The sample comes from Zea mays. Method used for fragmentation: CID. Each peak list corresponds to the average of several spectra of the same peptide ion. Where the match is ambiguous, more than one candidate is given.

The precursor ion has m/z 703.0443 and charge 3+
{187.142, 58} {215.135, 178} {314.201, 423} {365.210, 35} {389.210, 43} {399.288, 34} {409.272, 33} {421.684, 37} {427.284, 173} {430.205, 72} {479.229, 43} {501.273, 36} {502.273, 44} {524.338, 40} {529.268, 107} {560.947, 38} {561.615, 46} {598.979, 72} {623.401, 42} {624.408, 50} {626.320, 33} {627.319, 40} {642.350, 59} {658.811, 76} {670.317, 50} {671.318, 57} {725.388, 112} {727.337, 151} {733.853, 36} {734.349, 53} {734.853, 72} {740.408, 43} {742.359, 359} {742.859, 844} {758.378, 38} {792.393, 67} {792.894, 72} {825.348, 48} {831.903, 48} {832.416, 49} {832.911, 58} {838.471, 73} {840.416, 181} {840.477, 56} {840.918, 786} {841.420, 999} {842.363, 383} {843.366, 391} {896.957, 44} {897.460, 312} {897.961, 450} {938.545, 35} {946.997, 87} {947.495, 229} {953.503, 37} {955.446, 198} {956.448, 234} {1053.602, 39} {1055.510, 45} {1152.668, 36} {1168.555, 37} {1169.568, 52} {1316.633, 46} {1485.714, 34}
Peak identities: 389.210 is y4 | 670.317 is y7 | 727.337 is y8 | 842.363 is y9 | 421.684 is y9^2 | 955.446 is y10 | 1169.568 is y12 | 1316.633 is y13 | 658.811 is y13^2 | 742.859 is y15^2 | 792.393 is y16^2 | 840.918 is y17^2 | 897.460 is y18^2 | 946.997 is y19^2 | 215.135 is b2 | 314.201 is b3 | 427.284 is b4 | 524.338 is b5 | 623.401 is b6 | 938.545 is b9 | 1053.602 is b10 | 1152.668 is b11 | 825.348 is y9-NH3 | 733.853 is y15-H2O^2 | 734.349 is y15-NH3^2 | 831.903 is y17-H2O^2 | 832.416 is y17-NH3^2 | 409.272 is b4-H2O | 187.142 is a2 | 399.288 is a4 | 365.210 is int. PVPA | 734.853 is y15-NH3^2 M+1 | 792.894 is y16^2 M+1 | 832.911 is y17-NH3^2 M+1 | 841.420 is y17^2 M+1 | 843.366 is y9 M+1 | 897.961 is y18^2 M+1 | 956.448 is y10 M+1
Match: TLVLPVPAFN(deam)VIN(deam)GGSHAGNK, probability 99%
Modified residues: deamidation on N10 and deamidation on N13; Monoisotopic mass: 2106.1110 Da; Matched intensity: 77%; Bonds covered: 13 of 20; Source protein: Enolase 1 (ENO1, P26301); Position in protein: 148-168; Taxon: Zea mays; Residues the ladder does not order: T1-L2, P7-A8, G15-H17, A18-K21